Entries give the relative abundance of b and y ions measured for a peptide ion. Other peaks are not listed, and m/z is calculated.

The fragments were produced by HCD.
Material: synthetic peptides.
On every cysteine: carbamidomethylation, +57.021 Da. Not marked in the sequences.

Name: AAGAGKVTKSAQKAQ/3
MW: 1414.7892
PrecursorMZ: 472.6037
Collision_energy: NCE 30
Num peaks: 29
143.08 25 b2
147.08 54 y1
200.10 17 b3
218.11 23 y2
271.14 2 b4
273.16 3 y5++
316.67 7 y6++
346.21 23 y3
380.72 12 y7++
431.24 16 y8++
436.25 5 b10++
456.26 5 b6
474.27 25 y4
480.78 23 y9++
544.82 6 y10++
545.30 25 y5
555.32 9 b7
573.34 80 y11++
599.85 19 b13++
608.85 13 y12++
632.34 52 y6
635.37 3 b14++
637.36 100 y13++
656.37 3 b8
672.88 61 y14++
760.43 13 y7
861.48 15 y8
871.50 2 b10
960.55 7 y9

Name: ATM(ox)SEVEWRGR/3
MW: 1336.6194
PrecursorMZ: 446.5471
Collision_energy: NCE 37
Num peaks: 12
173.09 11 b2
175.12 8 y1
232.14 11 y2
287.66 57 y4++
352.19 10 y5++
388.24 2 y3
401.72 43 y6++
466.24 22 y7++
509.76 100 y8++
583.27 12 y9++
703.36 4 y5
802.43 3 y6

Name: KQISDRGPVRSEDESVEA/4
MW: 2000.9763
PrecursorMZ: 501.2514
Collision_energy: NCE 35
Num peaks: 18
219.10 16 y2
257.16 5 b2
364.71 3 b6++
370.24 3 b3
477.57 3 y13+++
490.25 25 b13+++
533.27 33 b14+++
562.28 100 b15+++
569.33 2 b10++
572.30 7 b5
595.30 10 b16+++
638.32 5 b17+++
677.37 3 b12++
715.85 3 y13++
734.88 23 b13++
799.40 28 b14++
842.92 82 b15++
892.45 18 b16++

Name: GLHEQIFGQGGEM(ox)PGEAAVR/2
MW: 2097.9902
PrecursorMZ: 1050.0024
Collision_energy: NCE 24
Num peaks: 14
175.12 40 y1
308.17 40 b3
437.21 40 b4
565.27 60 b5
678.36 100 b6
699.38 60 y7
825.43 60 b7
964.95 40 y18++
1010.51 60 b9
1032.48 60 y10
1089.50 60 y11
1274.58 60 y13
1400.63 40 b13
1421.65 60 y14

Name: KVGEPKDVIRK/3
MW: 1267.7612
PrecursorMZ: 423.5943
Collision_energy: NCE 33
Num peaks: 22
147.11 5 y1
228.17 3 b2
258.19 3 y4++
303.21 5 y2
315.70 4 y5++
377.71 3 b7++
379.75 11 y6++
414.23 10 b4
416.30 19 y3
428.27 90 y7++
483.78 10 b9++
492.80 1 y8++
511.29 4 b5
515.37 35 y4
521.31 29 y9++
561.84 4 b10++
570.84 43 y10++
630.39 100 y5
639.38 2 b6
758.49 23 y6
855.54 29 y7
1041.61 2 y9

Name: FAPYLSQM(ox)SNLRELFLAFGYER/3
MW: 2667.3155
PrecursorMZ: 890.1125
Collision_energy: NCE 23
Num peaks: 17
175.12 8 y1
219.11 25 b2
524.25 8 y4
592.31 17 b5
671.31 17 y5
742.35 25 y6
833.92 8 b14++
855.44 25 y7
857.95 17 y14++
931.47 8 y15++
963.99 17 b16++
995.50 17 y16++
1002.50 17 y8
1039.01 100 y17++
1095.55 67 y18++
1177.09 25 y19++
1225.61 75 y20++

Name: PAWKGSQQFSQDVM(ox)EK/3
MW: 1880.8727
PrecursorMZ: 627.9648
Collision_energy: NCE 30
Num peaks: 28
147.11 12 y1
169.10 31 b2
276.16 7 y2
355.18 12 b3
378.20 9 b7++
383.18 3 y6++
423.19 23 y3
426.69 6 y7++
442.22 24 b8++
483.27 2 b4
500.23 3 y8++
515.76 19 b9++
522.26 25 y4
559.27 8 b10++
623.30 2 b11++
637.29 37 y5
680.82 11 b12++
730.35 4 b13++
755.38 18 b7
764.36 10 y13++
765.34 34 y6
852.38 100 y7
857.40 37 y14++
883.44 26 b8
892.92 34 y15++
999.45 52 y8
1030.51 7 b9
1399.62 3 y12